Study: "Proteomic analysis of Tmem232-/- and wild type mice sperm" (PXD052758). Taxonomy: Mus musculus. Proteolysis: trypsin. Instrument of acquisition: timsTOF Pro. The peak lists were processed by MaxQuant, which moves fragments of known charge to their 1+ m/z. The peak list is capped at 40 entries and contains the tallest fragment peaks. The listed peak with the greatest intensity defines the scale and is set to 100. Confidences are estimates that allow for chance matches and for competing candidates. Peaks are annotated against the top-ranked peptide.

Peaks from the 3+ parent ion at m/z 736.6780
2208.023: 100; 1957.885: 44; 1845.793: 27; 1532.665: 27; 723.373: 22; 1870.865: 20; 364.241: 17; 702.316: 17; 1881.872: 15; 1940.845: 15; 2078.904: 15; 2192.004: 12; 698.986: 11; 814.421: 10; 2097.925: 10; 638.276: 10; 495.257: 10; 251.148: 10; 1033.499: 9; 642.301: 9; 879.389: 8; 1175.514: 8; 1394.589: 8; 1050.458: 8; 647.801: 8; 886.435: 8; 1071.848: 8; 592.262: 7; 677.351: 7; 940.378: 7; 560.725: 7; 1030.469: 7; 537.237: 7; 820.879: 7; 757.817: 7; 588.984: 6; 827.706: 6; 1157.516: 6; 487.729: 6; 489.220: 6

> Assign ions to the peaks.
y4 495.257
y6 723.373
y7 886.435
y8 1033.499
y11 1394.589
y14++ 879.389
y16 1957.885
y17+++ 698.986
b2 251.148
b3 364.241
b6 677.351
b7 814.421
b8++ 487.729
b10 1175.514
y12-NH3++ 757.817
y16-NH3 1940.845
b10-H2O 1157.516
precursor 2208.023

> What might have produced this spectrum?
LHLSPEHC(cam)SNFYVEQYGK [confident]